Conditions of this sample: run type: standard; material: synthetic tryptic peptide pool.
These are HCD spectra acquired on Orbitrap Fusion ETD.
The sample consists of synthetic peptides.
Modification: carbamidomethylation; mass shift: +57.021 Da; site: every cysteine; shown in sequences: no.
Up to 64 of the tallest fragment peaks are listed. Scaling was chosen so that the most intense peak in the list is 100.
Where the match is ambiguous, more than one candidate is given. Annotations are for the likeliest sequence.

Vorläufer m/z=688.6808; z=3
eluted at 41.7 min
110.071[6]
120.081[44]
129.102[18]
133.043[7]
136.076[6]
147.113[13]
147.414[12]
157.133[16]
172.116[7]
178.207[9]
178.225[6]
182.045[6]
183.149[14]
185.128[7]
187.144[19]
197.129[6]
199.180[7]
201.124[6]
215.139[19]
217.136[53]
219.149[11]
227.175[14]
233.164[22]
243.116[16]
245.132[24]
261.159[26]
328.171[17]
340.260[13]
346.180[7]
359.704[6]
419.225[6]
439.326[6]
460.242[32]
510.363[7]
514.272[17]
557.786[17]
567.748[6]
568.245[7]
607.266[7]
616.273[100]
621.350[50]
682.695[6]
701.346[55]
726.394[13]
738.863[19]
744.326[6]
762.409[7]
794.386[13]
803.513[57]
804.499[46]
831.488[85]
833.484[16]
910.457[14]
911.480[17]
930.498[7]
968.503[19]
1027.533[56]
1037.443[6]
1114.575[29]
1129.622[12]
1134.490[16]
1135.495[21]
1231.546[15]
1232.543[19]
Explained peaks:
147.113,y1
419.225,y4
726.394,y7
930.498,y9
1027.533,y10
514.272,y10^2
1114.575,y11
557.786,y11^2
738.863,y14^2
910.457,y17^2
245.132,b2
346.180,b3
129.102,y1-18
794.386,y15-18^2
217.136,a2
110.071,immonium H
120.081,immonium F
Ranked matches:
- MLTLESFQSPGFAHVSGQK: 99%
Chemical formula: C92H142N24O28S
Share of listed intensity explained: 29%
Bonds covered: 9 of 18
Precursor neutral mass: 2063.021 Da